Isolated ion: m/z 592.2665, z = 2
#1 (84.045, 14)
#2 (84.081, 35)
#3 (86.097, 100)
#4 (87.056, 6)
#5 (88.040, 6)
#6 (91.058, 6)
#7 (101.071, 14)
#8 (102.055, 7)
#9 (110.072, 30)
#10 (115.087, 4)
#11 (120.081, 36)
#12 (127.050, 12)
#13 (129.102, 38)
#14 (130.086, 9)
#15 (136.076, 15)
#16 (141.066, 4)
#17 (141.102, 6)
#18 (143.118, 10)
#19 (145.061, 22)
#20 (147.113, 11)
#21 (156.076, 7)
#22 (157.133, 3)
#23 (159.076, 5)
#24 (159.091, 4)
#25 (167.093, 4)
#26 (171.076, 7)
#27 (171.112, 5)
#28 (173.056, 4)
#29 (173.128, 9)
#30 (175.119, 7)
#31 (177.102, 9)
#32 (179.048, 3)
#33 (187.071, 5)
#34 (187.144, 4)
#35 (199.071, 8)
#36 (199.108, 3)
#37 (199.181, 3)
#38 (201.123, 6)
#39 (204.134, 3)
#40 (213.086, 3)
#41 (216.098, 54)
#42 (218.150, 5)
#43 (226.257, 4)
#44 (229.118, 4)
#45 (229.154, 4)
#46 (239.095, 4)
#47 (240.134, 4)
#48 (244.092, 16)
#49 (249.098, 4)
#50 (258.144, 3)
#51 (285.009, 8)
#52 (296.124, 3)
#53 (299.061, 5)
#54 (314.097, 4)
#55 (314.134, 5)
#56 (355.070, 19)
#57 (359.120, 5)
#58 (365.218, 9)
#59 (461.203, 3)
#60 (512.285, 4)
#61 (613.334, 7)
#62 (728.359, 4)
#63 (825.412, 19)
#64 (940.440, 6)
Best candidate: (+57.02)-DADPDTFFAK (prob. 75%); or D(+57.02)ADPDTFFAK (prob. 10%); or another sequence or form (prob. 15%)
Too few site-determining ions to place the modification firmly.
From protein: Afamin (AFM, P43652)
Position in protein: 344-353
Matched peaks for the first candidate: 147.113 -> y1; 218.150 -> y2; 365.218 -> y3; 512.285 -> y4; 613.334 -> y5; 728.359 -> y6; 825.412 -> y7; 940.440 -> y8; 173.056 -> b1; 244.092 -> b2; 359.120 -> b3; 129.102 -> y1-H2O; 130.086 -> y1-NH3; 201.123 -> y2-NH3; 145.061 -> a1; 216.098 -> a2; 296.124 -> int PDT-H2O; 314.134 -> int PDT; 461.203 -> int PDTF; 84.081 -> Imm-K-NH3; 88.040 -> Imm-D; 120.081 -> Imm-F

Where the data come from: Source species: Homo sapiens. Experimental condition: material: Achilles tendon biopsy; clinical group: acute Achilles tendon rupture; method: C18 nanoLC, Q Exactive HF, data-dependent HCD. For digestion, trypsin was used. How were the ions fragmented? By HCD.